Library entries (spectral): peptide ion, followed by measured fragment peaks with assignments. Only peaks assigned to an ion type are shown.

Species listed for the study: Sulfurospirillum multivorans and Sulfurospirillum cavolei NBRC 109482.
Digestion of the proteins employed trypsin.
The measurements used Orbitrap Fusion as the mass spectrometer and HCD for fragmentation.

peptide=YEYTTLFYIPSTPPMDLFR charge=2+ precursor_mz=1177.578
120.081 2 imm. F
136.076 6 imm. Y
175.119 3 y_1
265.118 3 a_2
293.113 7 b_2
424.223 3 int LFY
435.271 8 y_3
456.177 4 b_3
539.214 2 b_4-H2O
557.224 2 b_4
640.261 3 b_5-H2O
753.344 4 b_6-H2O
858.417 3 y_7-NH3
875.445 18 y_7
900.416 4 b_7-H2O
918.425 4 b_7
976.492 3 y_8
1063.525 2 y_9
1142.567 2 y_10-H2O
1160.577 100 y_10
1273.662 19 y_11
1436.725 15 y_12
1583.792 12 y_13
Estimated confidence: 99%

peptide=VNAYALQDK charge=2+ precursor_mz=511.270
129.102 19 y_1-H2O
130.086 6 y_1-NH3
136.076 17 imm. Y
147.113 14 y_1
158.092 11 int NA-CO
186.088 9 int NA
186.124 13 a_2
197.092 29 b_2-NH3
207.113 8 int AY-CO
214.119 86 b_2
235.108 11 int AY
242.150 5 int LQ
244.093 9 int QD
262.140 23 y_2
268.129 6 b_3-NH3
285.156 29 b_3
306.145 15 int AYA
313.187 9 int ALQ
349.151 8 int NAY
357.177 7 int LQD
372.188 17 y_3-H2O
373.172 21 y_3-NH3
390.199 27 y_3
419.229 6 int AYAL
420.188 8 int NAYA
428.214 6 int ALQD
503.283 41 y_4
574.320 100 y_5
737.384 72 y_6
808.421 97 y_7
905.438 12 y_8-NH3
922.464 49 y_8
Estimated confidence: 99%

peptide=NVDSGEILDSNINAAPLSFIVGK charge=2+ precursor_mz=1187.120
129.102 16 y_1-H2O
147.113 14 y_1
186.124 49 a_2
204.134 64 y_2
214.119 37 b_2
274.103 16 int SGE
303.203 56 y_3
329.146 19 b_3
387.187 12 int SGEI
389.130 30 int DSGE
416.287 31 y_4
445.245 11 int PLSF
558.329 22 int PLSFI
563.355 14 y_5
585.215 21 b_6-NH3
602.242 55 b_6
650.388 24 y_6
657.397 12 int PLSFIV
715.327 35 b_7
860.525 100 y_8
931.562 29 y_9
1116.643 23 y_11
Estimated confidence: 99%

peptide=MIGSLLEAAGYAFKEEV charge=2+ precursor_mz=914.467
120.081 25 imm. F
136.076 31 imm. Y
217.137 100 a_2
229.118 15 y_2-H2O
240.134 24 int KE-H2O
245.132 32 b_2
258.145 21 int KE
276.171 16 int FK
292.129 12 int AGY
302.153 17 b_3
371.175 24 b_4-H2O
371.229 16 int IGSL
389.185 22 b_4
474.275 12 a_5
484.259 16 b_5-H2O
502.269 14 b_5
504.267 39 y_4
651.336 27 y_5
722.373 20 y_6
942.457 30 y_8
1013.494 26 y_9
1084.531 29 y_10
1213.573 30 y_11
1326.659 26 y_12
1583.794 17 y_15
Estimated confidence: 99%

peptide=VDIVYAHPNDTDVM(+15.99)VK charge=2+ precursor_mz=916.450
110.071 18 imm. H
129.102 17 y_1-H2O
147.113 23 y_1
215.103 11 b_2
246.181 20 y_2
328.187 71 b_3
329.218 11 y_3-CH4SO
393.217 20 y_3
399.260 11 a_4
427.255 28 b_4
428.287 17 y_4-CH4SO
491.250 14 int DIVY
492.285 25 y_4
586.275 16 y_10(2+)
590.320 11 b_5
661.356 19 b_6
703.325 18 y_12(2+)
708.361 13 y_6
770.420 29 a_7
798.416 43 b_7
809.402 17 y_14(2+)
884.450 71 prec-CH4SO(2+)
970.485 64 y_9-CH4SO
1034.483 100 y_9
1107.544 19 y_10-CH4SO
1171.543 28 y_10
1178.581 13 y_11-CH4SO
1242.579 19 y_11
1340.614 31 b_12
1405.643 14 y_12
1439.681 15 b_13
Estimated confidence: 99%